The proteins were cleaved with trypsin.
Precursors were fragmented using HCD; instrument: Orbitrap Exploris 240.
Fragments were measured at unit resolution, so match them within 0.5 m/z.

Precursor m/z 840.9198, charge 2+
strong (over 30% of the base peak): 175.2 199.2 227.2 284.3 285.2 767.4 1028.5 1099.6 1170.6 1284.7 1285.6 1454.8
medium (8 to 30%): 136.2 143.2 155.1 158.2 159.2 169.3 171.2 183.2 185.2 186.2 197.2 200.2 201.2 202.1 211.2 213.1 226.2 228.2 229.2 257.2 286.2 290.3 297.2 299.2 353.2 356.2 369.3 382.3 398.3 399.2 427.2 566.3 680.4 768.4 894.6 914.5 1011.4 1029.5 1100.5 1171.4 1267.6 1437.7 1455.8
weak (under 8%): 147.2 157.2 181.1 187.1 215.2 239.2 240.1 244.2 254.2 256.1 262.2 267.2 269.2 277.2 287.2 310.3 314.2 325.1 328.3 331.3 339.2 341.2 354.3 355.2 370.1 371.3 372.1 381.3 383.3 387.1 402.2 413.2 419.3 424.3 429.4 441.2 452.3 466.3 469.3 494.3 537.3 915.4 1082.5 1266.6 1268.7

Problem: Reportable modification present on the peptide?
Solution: No, none to report.

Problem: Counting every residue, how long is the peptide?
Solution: 15 amino acid residues.

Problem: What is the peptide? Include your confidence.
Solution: IIGINAANFSNFEDR, almost certain, 99%

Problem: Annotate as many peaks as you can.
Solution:
157.2 → y1-18
158.2 → y1-17
175.2 → y1
199.2 → a2
227.2 → b2
284.3 → b3
290.3 → y2
369.3 → a4
402.2 → y3-17
419.3 → y3
494.3 → b5-17
566.3 → y4
680.4 → y5
767.4 → y6
768.4 → y6 isotope
914.5 → y7
915.4 → y7 isotope
1011.4 → y8-17
1028.5 → y8
1029.5 → y8 isotope
1082.5 → y9-17
1099.6 → y9
1100.5 → y9 isotope
1170.6 → y10
1171.4 → y10 isotope
1266.6 → y11-18
1267.6 → y11-17
1268.7 → y11-17 isotope
1284.7 → y11
1285.6 → y11 isotope
1437.7 → y13-17
1454.8 → y13
1455.8 → y13 isotope

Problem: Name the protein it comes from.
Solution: Glycerol-3-phosphate dehydrogenase [NAD(+)] (726445, A0A7M7MN83), residues 22 to 36 (other genes whose proteins hold it: 1).

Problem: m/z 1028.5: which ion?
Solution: m/z 1028.5 is identified as y8, representing the last 8 residues (NFSNFEDR), charge 1+.

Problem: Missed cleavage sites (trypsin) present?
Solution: None.

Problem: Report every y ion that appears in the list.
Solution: y1, y2, y3, y4, y5, y6, y7, y8, y9, y10, y11 and y13.